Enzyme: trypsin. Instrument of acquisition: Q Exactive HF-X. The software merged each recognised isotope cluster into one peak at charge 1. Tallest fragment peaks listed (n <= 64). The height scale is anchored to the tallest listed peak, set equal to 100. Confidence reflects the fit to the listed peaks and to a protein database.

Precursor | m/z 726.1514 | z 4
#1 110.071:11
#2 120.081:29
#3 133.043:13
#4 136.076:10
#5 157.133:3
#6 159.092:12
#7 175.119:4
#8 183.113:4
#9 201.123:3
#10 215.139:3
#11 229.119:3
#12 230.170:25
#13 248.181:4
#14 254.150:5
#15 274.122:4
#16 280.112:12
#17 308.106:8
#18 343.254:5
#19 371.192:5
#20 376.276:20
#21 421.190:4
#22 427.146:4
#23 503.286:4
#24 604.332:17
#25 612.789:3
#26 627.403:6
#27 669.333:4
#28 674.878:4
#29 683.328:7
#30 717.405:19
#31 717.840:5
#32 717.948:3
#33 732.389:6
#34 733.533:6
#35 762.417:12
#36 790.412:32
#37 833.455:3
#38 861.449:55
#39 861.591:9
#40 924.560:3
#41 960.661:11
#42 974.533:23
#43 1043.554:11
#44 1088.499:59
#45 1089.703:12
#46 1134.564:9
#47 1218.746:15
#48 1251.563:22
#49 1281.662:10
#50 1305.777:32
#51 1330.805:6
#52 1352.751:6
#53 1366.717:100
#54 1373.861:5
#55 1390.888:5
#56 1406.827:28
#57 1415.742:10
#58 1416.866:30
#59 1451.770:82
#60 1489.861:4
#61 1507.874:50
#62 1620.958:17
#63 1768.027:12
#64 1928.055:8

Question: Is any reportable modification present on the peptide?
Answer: Yes, the peptide is modified: a TMT 6/10/11-plex tag on the N-terminus, carbamidomethylation on C2, carbamidomethylation on C7, a TMT 6/10/11-plex tag on K17 and a TMT 6/10/11-plex tag on K18.

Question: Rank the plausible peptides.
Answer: (+229.16)-LC(+57.02)TWAIC(+57.02)FLTTSEEVQK(+229.16)K(+229.16)
Conf.: high, 99%
Competing matches: n/a

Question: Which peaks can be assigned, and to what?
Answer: 376.276 -> y1 +K(+229.16) | 733.533 -> y2 +K(+229.16) | 861.591 -> y3 +Q | 960.661 -> y4 +V | 1089.703 -> y5 +E | 1218.746 -> y6 +E | 1305.777 -> y7 +S | 1406.827 -> y8 +T | 1507.874 -> y9 +T | 1620.958 -> y10 +L | 1768.027 -> y11 +F | 1928.055 -> y12 +C(+57.02) | 343.254 -> b1 +(+229.16)-L | 503.286 -> b2 +C(+57.02) | 604.332 -> b3 +T | 790.412 -> b4 +W | 861.449 -> b5 +A | 974.533 -> b6 +I | 1134.564 -> b7 +C(+57.02) | 1489.861 -> y9-18 | 762.417 -> a4 | 833.455 -> a5 | 201.123 -> internal EV-28 | 215.139 -> internal LT | 229.119 -> internal EV | 274.122 -> internal IC(+57.02) | 280.112 -> internal C(+57.02)F-28 | 308.106 -> internal C(+57.02)F | 421.190 -> internal IC(+57.02)F | 120.081 -> imm(F) | 133.043 -> imm(C(cam)) | 159.092 -> imm(W) | 230.170 -> tag ion

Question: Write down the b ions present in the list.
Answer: b1, b2, b3, b4, b5, b6 and b7.

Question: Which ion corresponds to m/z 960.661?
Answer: m/z 960.661 is y4: the last 4 residues (VQKK), charge 1+.

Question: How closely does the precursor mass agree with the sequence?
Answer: From the calculated m/z, 726.1510, an error of +0.6 ppm follows.

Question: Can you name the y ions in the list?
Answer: y1, y2, y3, y4, y5, y6, y7, y8, y9, y10, y11 and y12.